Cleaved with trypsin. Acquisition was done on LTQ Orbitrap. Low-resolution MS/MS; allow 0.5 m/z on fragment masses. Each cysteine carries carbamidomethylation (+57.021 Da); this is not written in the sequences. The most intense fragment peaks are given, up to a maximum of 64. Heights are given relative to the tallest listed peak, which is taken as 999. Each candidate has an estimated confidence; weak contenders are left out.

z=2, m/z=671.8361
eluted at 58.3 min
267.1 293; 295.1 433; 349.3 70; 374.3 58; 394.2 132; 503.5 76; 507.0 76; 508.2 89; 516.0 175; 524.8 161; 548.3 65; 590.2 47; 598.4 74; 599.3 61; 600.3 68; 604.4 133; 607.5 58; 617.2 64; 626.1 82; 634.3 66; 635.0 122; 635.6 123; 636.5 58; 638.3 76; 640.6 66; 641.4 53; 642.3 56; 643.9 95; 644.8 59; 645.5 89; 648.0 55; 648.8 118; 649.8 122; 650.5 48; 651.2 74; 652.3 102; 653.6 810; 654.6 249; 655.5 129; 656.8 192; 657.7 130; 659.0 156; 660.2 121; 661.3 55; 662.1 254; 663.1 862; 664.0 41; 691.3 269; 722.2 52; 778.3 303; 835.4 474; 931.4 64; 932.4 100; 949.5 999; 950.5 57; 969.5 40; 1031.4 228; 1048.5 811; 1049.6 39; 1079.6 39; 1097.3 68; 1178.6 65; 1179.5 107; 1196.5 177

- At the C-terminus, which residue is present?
  Residue: lysine (K).

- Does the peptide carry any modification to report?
  No, nothing to report.

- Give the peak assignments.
  374.3 is y3, 604.4 is y5, 691.3 is y6, 778.3 is y7, 835.4 is y8, 949.5 is y9, 1048.5 is y10, 524.8 is y10(2+), 598.4 is y11(2+), 295.1 is b2, 394.2 is b3, 508.2 is b4, 652.3 is b6, 969.5 is b9, 1097.3 is b10, 1196.5 is b11, 931.4 is y9-H2O, 932.4 is y9-NH3, 1031.4 is y10-NH3, 548.3 is b5-NH3, 634.3 is b6-H2O, 722.2 is b7-NH3, 1079.6 is b10-H2O, 1179.5 is b11-NH3, 267.1 is a2, 663.1 is precursor-H2O(2+), 950.5 is y9 M+1, 1049.6 is y10 M+1

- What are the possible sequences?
  FFVNGSSTEQVK (prob. 99%)

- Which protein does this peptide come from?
  DNA repair/transcription protein MET18/MMS19 (MET18, P40469), residues 158 to 169.

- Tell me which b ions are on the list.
  b2, b3, b4, b6, b9, b10 and b11.

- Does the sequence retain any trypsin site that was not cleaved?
  Count: 0.

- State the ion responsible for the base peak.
  At m/z 949.5: y9, corresponding to the last 9 residues (NGSSTEQVK), charge 1+.